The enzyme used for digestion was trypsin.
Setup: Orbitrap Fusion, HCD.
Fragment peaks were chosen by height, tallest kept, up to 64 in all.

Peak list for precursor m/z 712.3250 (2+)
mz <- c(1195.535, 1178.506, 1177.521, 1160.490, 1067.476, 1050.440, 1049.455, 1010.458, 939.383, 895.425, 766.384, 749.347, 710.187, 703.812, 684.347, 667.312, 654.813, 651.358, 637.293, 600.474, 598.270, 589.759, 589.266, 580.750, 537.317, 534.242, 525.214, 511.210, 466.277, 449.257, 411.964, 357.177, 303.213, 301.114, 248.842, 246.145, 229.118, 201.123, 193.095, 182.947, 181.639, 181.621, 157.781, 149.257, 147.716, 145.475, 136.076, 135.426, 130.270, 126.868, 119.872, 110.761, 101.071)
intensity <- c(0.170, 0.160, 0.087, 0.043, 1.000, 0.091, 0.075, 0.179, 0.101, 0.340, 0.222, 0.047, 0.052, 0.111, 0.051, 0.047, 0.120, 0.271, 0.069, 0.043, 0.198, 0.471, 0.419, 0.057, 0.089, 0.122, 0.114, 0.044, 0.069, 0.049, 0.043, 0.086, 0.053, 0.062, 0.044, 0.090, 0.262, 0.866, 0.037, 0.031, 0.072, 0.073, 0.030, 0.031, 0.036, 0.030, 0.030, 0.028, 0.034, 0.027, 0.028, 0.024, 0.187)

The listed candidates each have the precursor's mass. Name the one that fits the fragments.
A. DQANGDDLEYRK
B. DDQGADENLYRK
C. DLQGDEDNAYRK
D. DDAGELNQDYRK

(C)
Ion types: b and y; matched: 3 for A, 3 for B, 14 for C and 3 for D.

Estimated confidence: 99%
Peak assignments: [(303.21, "y2"), (466.28, "y3"), (537.32, "y4"), (651.36, "y5"), (766.38, "y6"), (895.43, "y7"), (1010.46, "y8"), (1067.48, "y9"), (534.24, "y9 2+"), (1195.54, "y10"), (598.27, "y10 2+"), (654.81, "y11 2+"), (229.12, "b2"), (357.18, "b3"), (1050.44, "y9-NH3"), (1177.52, "y10-H2O"), (1178.51, "y10-NH3"), (589.27, "y10-H2O 2+"), (589.76, "y10-NH3 2+"), (511.21, "b5-H2O"), (201.12, "a2"), (703.81, "precursor-NH3 2+"), (301.11, "internal QGD"), (101.07, "imm(Q)"), (136.08, "imm(Y)")]